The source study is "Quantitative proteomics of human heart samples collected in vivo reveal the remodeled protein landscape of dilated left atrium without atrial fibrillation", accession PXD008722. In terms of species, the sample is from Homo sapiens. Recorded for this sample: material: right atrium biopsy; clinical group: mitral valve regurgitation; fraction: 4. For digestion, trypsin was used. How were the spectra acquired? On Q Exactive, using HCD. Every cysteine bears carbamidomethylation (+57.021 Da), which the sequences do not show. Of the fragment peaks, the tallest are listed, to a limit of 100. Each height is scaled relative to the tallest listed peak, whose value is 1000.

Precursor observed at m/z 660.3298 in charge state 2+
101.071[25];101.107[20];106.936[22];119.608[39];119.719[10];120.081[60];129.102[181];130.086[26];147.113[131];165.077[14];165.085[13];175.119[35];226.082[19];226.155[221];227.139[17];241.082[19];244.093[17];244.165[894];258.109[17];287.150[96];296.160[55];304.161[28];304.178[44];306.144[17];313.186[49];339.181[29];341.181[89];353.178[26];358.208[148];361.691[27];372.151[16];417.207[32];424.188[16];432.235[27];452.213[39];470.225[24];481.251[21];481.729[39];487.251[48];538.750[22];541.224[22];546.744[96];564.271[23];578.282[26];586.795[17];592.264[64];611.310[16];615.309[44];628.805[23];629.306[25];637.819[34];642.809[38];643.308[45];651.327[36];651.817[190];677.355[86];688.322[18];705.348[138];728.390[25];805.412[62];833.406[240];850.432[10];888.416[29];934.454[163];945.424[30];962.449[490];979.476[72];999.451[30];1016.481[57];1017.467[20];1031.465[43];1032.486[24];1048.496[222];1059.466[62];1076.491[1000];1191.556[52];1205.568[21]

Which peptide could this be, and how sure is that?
{"FRQCLQENPK": "secure"}

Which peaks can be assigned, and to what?
101.071 Q immonium, 101.107 K immonium, 120.081 F immonium, 129.102 y_1-H2O, 130.086 y_1-NH3, 147.113 y_1, 226.082 int. EN-H2O, 226.155 y_2-H2O, 227.139 y_2-NH3, 244.093 int. EN, 244.165 y_2, 258.109 int. QE, 287.150 b_2-NH3, 304.178 b_2, 341.181 y_3-NH3, 353.178 b_5 2+, 358.208 y_3, 372.151 int. QEN, 417.207 b_6 2+, 432.235 b_3, 470.225 y_4-NH3, 481.729 b_7 2+, 487.251 y_4, 538.750 b_8 2+, 564.271 a_4, 586.795 y_9 2+, 592.264 b_4, 615.309 y_5, 651.327 precursor-H2O 2+, 651.817 precursor-NH3 2+, 677.355 a_5, 688.322 b_5-NH3, 705.348 b_5, 728.390 y_6, 805.412 a_6, 833.406 b_6, 888.416 y_7, 934.454 a_7, 945.424 b_7-NH3, 962.449 b_7, 999.451 y_8-NH3, 1016.481 y_8, 1048.496 a_8, 1059.466 b_8-NH3, 1076.491 b_8

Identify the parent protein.
Presequence protease, mitochondrial (PITRM1, Q5JRX3), residues 474 to 483.

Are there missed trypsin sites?
Count: 1. Location: after R2.